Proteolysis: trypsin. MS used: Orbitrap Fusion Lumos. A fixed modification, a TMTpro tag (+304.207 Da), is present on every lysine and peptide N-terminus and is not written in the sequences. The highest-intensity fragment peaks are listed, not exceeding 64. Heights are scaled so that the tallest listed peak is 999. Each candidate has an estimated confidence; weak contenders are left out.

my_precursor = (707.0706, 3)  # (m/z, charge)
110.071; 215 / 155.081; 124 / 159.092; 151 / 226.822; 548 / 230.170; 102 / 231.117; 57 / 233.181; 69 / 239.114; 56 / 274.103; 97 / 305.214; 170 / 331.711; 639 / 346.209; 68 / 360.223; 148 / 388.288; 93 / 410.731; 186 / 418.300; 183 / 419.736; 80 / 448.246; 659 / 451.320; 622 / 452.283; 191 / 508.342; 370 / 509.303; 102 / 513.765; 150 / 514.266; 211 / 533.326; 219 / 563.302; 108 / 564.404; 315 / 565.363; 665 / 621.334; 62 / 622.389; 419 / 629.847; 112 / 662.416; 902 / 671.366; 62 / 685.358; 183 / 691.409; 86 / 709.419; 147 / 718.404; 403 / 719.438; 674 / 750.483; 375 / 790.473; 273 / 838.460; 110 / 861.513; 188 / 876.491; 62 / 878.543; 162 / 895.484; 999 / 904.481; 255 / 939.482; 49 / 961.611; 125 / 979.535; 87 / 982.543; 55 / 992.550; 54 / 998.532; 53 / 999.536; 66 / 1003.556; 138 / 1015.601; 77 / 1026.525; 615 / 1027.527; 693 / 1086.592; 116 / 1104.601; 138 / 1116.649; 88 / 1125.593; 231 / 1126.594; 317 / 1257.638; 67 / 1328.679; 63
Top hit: IDGQWVTHQWLK
Estimated probability: 0.99
Modified residues: only the fixed ones | Elemental formula: C87[13C]14H153N21[15N]4O24 | Intensity explained: 27% | Bonds covered: 10 of 11 | Stretches of unproven order: G3-Q4
Fragment matches:
- imm. H, 110.071
- imm. W, 159.092
- whole tag, 305.214
- b1, 418.300
- y1, 451.320
- b2, 533.326
- y2, 564.404
- b8++, 621.334
- b9++, 685.358
- b4, 718.404
- y3, 750.483
- y4-NH3, 861.513
- a5, 876.491
- y4, 878.543
- b5, 904.481
- b6, 1003.556
- y5, 1015.601
- b7-H2O, 1086.592
- b7, 1104.601
- y6, 1116.649
Another precursor seems to contribute: FGISEGMVMAAGPGGK (3+), giving y2 508.342, b2 509.303, y3 565.363, b3 622.389, y4 662.416, b4 709.419, y5 719.438, y6 790.473, b5 838.460, b6 895.484, y8 992.550, b7 1026.525, b8 1125.593